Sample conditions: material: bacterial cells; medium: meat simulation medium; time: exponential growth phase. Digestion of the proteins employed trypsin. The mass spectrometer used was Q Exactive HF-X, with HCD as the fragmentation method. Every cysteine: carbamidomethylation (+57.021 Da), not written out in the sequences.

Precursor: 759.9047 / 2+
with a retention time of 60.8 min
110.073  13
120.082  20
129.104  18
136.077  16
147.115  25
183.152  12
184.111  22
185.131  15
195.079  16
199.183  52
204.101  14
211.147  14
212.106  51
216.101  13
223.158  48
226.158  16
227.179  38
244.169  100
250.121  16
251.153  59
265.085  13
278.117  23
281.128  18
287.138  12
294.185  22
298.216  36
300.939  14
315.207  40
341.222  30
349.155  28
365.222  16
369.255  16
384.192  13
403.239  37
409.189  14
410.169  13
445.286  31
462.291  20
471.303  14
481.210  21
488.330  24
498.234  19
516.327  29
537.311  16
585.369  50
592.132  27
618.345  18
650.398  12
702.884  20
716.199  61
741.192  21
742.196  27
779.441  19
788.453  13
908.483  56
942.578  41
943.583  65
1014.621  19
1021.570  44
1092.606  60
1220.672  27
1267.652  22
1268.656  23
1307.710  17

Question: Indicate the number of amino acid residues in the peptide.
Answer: The peptide has 14 residues.

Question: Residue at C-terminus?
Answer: Lysine [K].

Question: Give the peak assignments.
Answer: 120.08 = immonium F, 129.10 = y1-H2O, 147.12 = y1, 184.11 = a2, 195.08 = b2-NH3, 212.11 = b2, 281.13 = b3-H2O, 287.14 = internal SQA, 294.19 = y2, 365.22 = y3, 384.19 = internal PSQA, 409.19 = b4-H2O, 410.17 = b4-NH3, 481.21 = b5-NH3, 498.23 = b5, 537.31 = y5, 650.40 = y6, 702.88 = y13++, 779.44 = y7, 908.48 = y8, 1021.57 = y9, 1092.61 = y10, 1220.67 = y11, 1307.71 = y12

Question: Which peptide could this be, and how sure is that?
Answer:
  NPSQAIEELTAAFK | secure